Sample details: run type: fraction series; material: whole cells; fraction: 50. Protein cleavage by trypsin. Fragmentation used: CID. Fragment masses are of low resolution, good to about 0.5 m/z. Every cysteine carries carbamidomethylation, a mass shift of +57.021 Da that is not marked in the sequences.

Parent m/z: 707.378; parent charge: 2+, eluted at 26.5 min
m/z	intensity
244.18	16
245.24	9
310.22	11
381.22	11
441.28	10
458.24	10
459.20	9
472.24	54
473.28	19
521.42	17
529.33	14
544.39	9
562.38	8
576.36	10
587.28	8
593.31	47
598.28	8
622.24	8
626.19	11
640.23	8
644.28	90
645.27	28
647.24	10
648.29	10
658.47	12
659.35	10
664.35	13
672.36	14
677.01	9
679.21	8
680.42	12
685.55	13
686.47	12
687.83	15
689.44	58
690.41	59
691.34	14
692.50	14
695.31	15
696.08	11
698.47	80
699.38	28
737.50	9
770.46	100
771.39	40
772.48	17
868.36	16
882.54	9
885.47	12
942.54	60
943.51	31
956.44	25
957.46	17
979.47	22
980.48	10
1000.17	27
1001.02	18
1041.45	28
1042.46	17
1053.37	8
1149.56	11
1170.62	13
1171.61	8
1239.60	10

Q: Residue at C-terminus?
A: R, arginine.

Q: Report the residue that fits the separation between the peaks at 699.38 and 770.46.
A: With a residue mass of 71.04, alanine (A) matches the gap of 71.08.

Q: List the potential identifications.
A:
#1 SRLDGDAGLAPSVR | 99%

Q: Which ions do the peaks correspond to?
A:
770.46	y8
644.28	b6
698.47	precursor-H2O^2
942.54	y10
472.24	b4
771.39	y8 M+1
943.51	y10 M+1
645.27	b6 M+1
699.38	y7
956.44	b10
473.28	b4 M+1
957.46	b10 M+1
244.18	b2
868.36	b9-NH3 or y9-NH3
529.33	y5 or b5
1170.62	y12
885.47	y9 or b9
626.19	b6-H2O
458.24	y4
1239.60	b13
441.28	y4-NH3
1171.61	y12 M+1
1053.37	b11